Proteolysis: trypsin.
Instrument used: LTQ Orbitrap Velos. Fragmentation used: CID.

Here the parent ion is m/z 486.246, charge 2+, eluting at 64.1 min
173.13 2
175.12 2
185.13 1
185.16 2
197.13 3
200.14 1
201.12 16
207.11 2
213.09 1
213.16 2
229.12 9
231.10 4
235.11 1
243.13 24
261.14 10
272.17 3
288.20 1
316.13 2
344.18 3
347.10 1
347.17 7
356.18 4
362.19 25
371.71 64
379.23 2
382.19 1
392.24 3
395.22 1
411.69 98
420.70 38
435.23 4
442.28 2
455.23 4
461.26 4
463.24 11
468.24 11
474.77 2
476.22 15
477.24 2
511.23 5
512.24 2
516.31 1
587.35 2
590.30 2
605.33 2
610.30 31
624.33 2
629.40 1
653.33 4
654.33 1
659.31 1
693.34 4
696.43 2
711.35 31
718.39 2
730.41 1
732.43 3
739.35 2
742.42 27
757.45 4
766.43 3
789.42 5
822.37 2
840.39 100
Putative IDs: {"HMIEVTEL": "almost certain"}
Formula: C42H70N10O14S
Calculated monoisotopic mass: 970.4794 Da
Observed mass: 970.477 Da
Stretches of unproven order: H1-I3
Peak annotations:
173.13 2 int. VT-CO
175.12 2 unassigned
185.13 1 unassigned
185.16 2 unassigned
197.13 3 unassigned
200.14 1 unassigned
201.12 16 int. VT
207.11 2 unassigned
213.09 1 int. TE-H2O
213.16 2 unassigned
229.12 9 int. EV
231.10 4 int. TE
235.11 1 unassigned
243.13 24 y2-H2O
261.14 10 y2
272.17 3 unassigned
288.20 1 unassigned
316.13 2 unassigned
344.18 3 y3-H2O
347.10 1 unassigned
347.17 7 b6-H2O++
356.18 4 b6++
362.19 25 y3
371.71 64 unassigned
379.23 2 unassigned
382.19 1 b3
392.24 3 unassigned
395.22 1 unassigned
411.69 98 b7-H2O++
420.70 38 b7++
435.23 4 unassigned
442.28 2 unassigned
455.23 4 unassigned
461.26 4 y4
463.24 11 unassigned
468.24 11 unassigned
474.77 2 unassigned
476.22 15 unassigned
477.24 2 precursor-H2O++
511.23 5 b4
512.24 2 unassigned
516.31 1 unassigned
587.35 2 unassigned
590.30 2 y5
605.33 2 unassigned
610.30 31 b5
624.33 2 unassigned
629.40 1 unassigned
653.33 4 unassigned
654.33 1 unassigned
659.31 1 unassigned
693.34 4 b6-H2O
696.43 2 unassigned
711.35 31 b6
718.39 2 unassigned
730.41 1 unassigned
732.43 3 unassigned
739.35 2 unassigned
742.42 27 unassigned
757.45 4 unassigned
766.43 3 unassigned
789.42 5 unassigned
822.37 2 b7-H2O
840.39 100 b7